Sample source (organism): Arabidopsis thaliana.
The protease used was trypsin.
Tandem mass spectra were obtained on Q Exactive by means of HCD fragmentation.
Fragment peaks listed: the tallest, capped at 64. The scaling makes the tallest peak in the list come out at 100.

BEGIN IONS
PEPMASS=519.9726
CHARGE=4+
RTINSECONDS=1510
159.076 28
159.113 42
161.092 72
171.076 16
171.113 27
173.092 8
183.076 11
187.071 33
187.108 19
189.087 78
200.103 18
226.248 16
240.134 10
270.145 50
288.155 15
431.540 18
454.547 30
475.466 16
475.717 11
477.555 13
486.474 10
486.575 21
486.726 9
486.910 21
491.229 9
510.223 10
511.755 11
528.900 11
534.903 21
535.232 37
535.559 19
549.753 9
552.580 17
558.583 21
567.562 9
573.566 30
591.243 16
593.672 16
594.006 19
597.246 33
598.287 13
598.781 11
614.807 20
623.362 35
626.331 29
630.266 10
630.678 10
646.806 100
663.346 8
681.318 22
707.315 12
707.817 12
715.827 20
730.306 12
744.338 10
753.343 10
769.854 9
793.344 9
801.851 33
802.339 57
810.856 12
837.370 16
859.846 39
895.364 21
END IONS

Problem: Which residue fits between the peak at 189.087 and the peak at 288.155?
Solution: The gap is 99.068, which matches valine (V), residue mass 99.068.

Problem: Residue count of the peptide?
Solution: It contains 19 residues.

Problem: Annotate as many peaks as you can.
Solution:
510.22	y4
549.75	y9²⁺
646.81	y11²⁺
431.54	y11³⁺
730.31	y12²⁺
802.34	y14²⁺
859.85	y15²⁺
573.57	y15³⁺
895.36	y16²⁺
597.25	y16³⁺
630.27	y17³⁺
189.09	b2
288.16	b3
614.81	y11-CH4SO²⁺
681.32	y12-H3PO4²⁺
753.34	y14-H3PO4²⁺
810.86	y15-H3PO4²⁺
171.08	b2-H2O
270.15	b3-H2O
161.09	a2
159.08	internal AD-CO
159.11	internal SV-CO
171.11	internal VA
187.07	internal AD
187.11	internal SV

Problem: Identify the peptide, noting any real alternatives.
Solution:
1. TSVADGSS(ph)PPHSHNIEM(ox)SK (98%)

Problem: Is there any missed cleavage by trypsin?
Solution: No, none.